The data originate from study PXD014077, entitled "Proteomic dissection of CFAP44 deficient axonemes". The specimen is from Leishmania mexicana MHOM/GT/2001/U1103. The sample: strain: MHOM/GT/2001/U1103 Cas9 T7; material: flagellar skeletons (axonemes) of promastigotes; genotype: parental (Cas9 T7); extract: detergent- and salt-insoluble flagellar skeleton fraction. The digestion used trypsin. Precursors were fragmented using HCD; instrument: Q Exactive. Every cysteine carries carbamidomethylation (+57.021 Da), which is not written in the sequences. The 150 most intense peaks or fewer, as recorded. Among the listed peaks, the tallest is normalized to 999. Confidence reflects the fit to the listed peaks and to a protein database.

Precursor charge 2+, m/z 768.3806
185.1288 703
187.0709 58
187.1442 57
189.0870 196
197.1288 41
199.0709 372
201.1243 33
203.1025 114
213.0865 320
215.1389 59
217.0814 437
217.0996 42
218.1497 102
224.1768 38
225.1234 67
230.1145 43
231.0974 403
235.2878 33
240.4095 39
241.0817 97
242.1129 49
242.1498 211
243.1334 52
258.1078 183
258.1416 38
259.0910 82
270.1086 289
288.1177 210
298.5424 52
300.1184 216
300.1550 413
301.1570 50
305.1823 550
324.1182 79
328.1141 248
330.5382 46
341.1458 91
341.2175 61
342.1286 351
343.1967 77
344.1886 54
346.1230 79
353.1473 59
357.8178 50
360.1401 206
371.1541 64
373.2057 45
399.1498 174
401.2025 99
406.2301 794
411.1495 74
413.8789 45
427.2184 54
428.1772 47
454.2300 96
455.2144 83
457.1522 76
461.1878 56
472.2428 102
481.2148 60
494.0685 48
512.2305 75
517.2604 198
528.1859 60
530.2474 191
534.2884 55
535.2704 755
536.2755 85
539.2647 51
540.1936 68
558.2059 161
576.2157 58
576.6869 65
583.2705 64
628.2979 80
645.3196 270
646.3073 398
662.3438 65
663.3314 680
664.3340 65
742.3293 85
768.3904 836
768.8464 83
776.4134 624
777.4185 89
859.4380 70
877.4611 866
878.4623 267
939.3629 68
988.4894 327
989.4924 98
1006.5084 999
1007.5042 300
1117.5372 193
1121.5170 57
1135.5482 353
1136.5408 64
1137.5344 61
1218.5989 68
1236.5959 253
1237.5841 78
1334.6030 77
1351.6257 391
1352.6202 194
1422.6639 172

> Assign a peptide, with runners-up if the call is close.
LADTEETLQETSAK
How sure: probable

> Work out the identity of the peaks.
218.1497: y2
305.1823: y3
406.2301: y4
535.2704: y5
663.3314: y6
776.4134: y7
877.4611: y8
1006.5084: y9
1135.5482: y10
1236.5959: y11
1351.6257: y12
1422.6639: y13
185.1288: b2
300.1550: b3
401.2025: b4
530.2474: b5
201.1243: y2-NH3
517.2604: y5-H2O
645.3196: y6-H2O
646.3073: y6-NH3
988.4894: y9-H2O
1117.5372: y10-H2O
1218.5989: y11-H2O
1334.6030: y12-NH3
512.2305: b5-H2O
742.3293: b7-H2O
373.2057: a4
187.0709: int AD
187.1442: int TL-CO
189.0870: int TS
197.1288: int TL-H2O
199.0709: int DT-H2O
203.1025: int TE-CO
213.0865: int TE-H2O
215.1389: int TL
217.0814: int DT
230.1145: int QE-CO
231.0974: int TE
241.0817: int EE-H2O
242.1498: int LQ
258.1078: int QE
259.0910: int EE
270.1086: int ADT-H2O
288.1177: int ADT
328.1141: int DTE-H2O
342.1286: int TEE-H2O
343.1967: int TLQ
346.1230: int DTE
360.1401: int TEE
461.1878: int TEET
472.2428: int ETLQ
301.1570: b3 isotope
536.2755: y5 isotope
664.3340: y6 isotope
777.4185: y7 isotope
878.4623: y8 isotope
989.4924: y9-H2O isotope
1007.5042: y9 isotope
1352.6202: y12 isotope